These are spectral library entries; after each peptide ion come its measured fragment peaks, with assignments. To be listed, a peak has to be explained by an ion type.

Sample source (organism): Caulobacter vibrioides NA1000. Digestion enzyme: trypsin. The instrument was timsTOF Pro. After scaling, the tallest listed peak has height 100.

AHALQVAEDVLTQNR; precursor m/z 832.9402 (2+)
280.139=12% [b3]
393.226=4% [b4]
504.264=1% [b5-NH3]
518.271=9% [y4]
521.289=9% [b5]
620.354=6% [b6]
631.352=3% [y5]
691.384=1% [b7]
730.415=2% [y6]
802.405=2% [b8-H2O]
845.457=1% [y7]
974.490=1% [y8]
1045.523=9% [y9]
1144.593=9% [y10]
1272.673=5% [y11]
1593.844=6% [y14]
1664.868=100% [prec]
Confidence: high, 99%

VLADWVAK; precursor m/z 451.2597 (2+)
258.158=2% [internal WV-CO]
286.157=2% [internal WV]
300.155=5% [internal LAD]
302.114=6% [internal DW]
317.217=13% [y3]
357.191=5% [internal WVA]
373.151=40% [internal ADW]
399.224=4% [b4]
401.179=7% [internal DWV]
472.217=18% [internal ADWV]
486.233=16% [internal LADW]
503.297=27% [y4]
557.305=3% [a5]
585.304=10% [b5]
618.329=19% [y5]
671.342=3% [y6-H2O]
689.363=100% [y6]
802.450=71% [y7]
Confidence: high, 99%

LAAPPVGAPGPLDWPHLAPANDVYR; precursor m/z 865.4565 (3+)
437.257=1% [y3]
549.336=5% [b6]
578.301=1% [y10++]
626.823=1% [y11++]
677.400=9% [b8]
719.861=4% [y12++]
834.419=3% [y7]
859.446=2% [prec-H2O+++]
905.434=4% [y8]
959.467=1% [y17++]
995.001=1% [y18++]
1121.577=6% [y21++]
1155.599=2% [y10]
1205.624=1% [y23++]
1917.963=21% [y17]
2046.015=10% [y19]
2339.193=100% [y22]
2410.231=19% [y23]
Confidence: high, 99%

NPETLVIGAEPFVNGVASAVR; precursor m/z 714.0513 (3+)
371.194=11% [internal IGAE]
425.173=9% [b4-NH3]
427.289=13% [internal TLVI]
458.243=21% [internal PFVN]
503.294=19% [y5]
555.286=21% [b5]
558.816=49% [y11++]
602.359=11% [y6]
637.321=44% [b6-NH3]
654.341=100% [b6]
659.377=31% [y7]
755.417=11% [y8-H2O]
773.429=75% [y8]
872.506=21% [y9]
895.487=17% [b9]
1019.580=6% [y10]
1099.599=11% [y11-NH3]
1116.617=42% [y11]
Confidence: high, 99%